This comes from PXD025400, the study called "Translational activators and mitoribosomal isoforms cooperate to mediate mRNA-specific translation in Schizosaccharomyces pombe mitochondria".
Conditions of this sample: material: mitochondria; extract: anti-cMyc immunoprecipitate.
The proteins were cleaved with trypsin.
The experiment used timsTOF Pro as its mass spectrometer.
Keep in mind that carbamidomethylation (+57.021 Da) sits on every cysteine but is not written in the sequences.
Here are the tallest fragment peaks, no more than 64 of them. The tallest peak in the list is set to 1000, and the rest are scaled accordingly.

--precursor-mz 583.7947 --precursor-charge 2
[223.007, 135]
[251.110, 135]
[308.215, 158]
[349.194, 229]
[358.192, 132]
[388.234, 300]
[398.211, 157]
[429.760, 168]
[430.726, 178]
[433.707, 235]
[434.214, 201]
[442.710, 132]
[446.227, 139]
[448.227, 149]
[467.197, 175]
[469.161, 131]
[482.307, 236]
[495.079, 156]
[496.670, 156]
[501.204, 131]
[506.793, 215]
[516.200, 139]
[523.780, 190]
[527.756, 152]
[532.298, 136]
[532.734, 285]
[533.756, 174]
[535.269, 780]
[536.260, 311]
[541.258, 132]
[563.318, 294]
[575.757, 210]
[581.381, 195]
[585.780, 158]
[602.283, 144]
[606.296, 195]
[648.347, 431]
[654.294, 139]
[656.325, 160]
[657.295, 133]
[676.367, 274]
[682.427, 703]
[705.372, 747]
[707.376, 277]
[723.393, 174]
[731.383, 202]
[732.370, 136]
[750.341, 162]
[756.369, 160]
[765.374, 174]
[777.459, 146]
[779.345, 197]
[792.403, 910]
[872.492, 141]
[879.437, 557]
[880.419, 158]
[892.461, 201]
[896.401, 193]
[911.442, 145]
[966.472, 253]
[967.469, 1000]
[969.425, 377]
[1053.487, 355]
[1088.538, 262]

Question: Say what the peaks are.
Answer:
y3: 434.214
y4: 535.269
y5: 648.347
y6: 705.372
y7: 792.403
y8: 879.437
y9: 966.472
y10: 1053.487

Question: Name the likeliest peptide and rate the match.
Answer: LSSSSGLTCVR - near certain

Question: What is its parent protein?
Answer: Copper-transporting ATPase ccc2 (ccc2, O59666), residues 644 to 654.

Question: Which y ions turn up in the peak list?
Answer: y3, y4, y5, y6, y7, y8, y9 and y10.